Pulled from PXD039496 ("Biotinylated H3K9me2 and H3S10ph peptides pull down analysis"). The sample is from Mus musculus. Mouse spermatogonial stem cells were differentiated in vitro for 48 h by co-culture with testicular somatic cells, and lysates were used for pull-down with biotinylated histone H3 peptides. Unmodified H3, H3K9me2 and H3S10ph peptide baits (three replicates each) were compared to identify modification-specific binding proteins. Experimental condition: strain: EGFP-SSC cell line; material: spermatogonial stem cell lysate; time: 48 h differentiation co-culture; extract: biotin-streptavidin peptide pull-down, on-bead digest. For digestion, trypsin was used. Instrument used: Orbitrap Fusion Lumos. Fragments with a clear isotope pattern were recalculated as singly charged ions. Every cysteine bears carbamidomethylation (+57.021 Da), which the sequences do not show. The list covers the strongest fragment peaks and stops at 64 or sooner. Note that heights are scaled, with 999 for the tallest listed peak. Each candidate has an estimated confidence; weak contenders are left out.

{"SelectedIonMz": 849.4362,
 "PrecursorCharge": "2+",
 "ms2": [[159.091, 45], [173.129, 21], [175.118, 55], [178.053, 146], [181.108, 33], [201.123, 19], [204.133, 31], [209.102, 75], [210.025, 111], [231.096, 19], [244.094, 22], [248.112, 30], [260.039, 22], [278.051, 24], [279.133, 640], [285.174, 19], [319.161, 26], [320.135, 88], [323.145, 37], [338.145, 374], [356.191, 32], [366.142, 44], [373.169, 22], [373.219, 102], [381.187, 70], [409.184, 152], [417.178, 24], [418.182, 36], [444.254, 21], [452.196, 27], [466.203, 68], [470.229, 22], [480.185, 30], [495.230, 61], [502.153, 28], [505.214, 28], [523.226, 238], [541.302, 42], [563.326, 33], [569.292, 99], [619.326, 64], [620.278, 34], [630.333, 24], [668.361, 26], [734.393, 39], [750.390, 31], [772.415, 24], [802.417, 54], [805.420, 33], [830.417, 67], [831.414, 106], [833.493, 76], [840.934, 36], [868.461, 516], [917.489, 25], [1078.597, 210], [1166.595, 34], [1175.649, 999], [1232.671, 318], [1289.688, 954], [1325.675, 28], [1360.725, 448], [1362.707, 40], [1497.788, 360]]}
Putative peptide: AEHAGGPPLPGAQAAPTR (99%)
Mass error: -3.9 ppm | Intensity explained: 71% | Bond coverage: 10 of 17 | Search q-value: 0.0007 | Order not fixed by the main ion series: A1-E2, P8-L9, P10-A14, P16-T17
Assignments: 175.12 -> y1 | 181.11 -> int HA-CO | 209.10 -> int HA | 320.14 -> b3-H2O | 323.15 -> int HAGG | 338.15 -> b3 | 356.19 -> y3-NH3 | 373.22 -> y3 | 381.19 -> a4 | 409.18 -> b4 | 444.25 -> y4 | 466.20 -> b5 | 495.23 -> a6 | 505.21 -> b6-H2O | 523.23 -> b6 | 620.28 -> b7 | 802.42 -> a9 | 830.42 -> b9 | 868.46 -> y9 | 1078.60 -> y11 | 1175.65 -> y12 | 1232.67 -> y13 | 1289.69 -> y14 | 1360.73 -> y15 | 1497.79 -> y16